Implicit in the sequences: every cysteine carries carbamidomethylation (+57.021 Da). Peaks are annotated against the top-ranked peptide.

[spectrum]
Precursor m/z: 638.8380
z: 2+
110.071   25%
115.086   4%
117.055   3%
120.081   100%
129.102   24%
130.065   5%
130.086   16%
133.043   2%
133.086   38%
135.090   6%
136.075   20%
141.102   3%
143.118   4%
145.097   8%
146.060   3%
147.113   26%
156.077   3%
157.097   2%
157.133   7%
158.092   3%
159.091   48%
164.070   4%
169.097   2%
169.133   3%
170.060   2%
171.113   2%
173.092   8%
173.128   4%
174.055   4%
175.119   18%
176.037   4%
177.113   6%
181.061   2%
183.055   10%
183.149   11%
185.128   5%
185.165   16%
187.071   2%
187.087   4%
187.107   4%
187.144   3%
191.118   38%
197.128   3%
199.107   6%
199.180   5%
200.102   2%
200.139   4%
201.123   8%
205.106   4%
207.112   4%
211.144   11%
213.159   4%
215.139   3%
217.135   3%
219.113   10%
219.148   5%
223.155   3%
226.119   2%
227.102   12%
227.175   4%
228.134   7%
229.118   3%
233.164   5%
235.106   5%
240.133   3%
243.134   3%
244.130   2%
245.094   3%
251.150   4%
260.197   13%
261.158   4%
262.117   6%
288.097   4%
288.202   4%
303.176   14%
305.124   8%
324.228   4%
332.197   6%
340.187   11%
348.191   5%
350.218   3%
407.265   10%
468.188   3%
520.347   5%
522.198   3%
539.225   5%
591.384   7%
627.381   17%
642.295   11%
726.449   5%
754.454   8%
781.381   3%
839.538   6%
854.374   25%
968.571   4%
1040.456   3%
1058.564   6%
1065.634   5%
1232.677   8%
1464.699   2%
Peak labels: 147.113: y1 | 260.197: y2 | 407.265: y3 | 520.347: y4 | 591.384: y5 | 754.454: y6 | 1058.564: y8 | 219.113: b2 | 129.102: y1-H2O | 130.086: y1-NH3 | 191.118: a2 | 332.197: internal ALF | 348.191: internal YAL | 468.188: internal NW[Trp->Kynurenin]Y | 539.225: internal NW[Trp->Kynurenin]YA | 120.081: imm. F | 136.075: imm. Y | 159.091: imm. W
Sequence: AFNW[Trp->Kynurenin]YALFLK (0.90)
Modifications: oxidation to kynurenine on W4 | Molecular formula: C65H89N13O14 | Precursor error: -2.9 ppm | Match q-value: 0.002 | Neutral mass: 1275.661 Da | Order not fixed by the main ion series: A1-F2, N3-W4

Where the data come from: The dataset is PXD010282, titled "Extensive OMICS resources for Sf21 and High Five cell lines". Organisms in this study: Spodoptera frugiperda and Trichoplusia ni. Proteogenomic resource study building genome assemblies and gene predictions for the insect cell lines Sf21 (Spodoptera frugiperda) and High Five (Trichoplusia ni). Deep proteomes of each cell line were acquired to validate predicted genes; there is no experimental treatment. Recorded for this sample: strain: Sf21; material: cells; extract: tryptic peptides, high pH reversed-phase prefractionated; method: MaxQuant Andromeda peak list, HCD FTMS. The protease here was trypsin. Charge deconvolution was applied to those fragments whose charge was readable.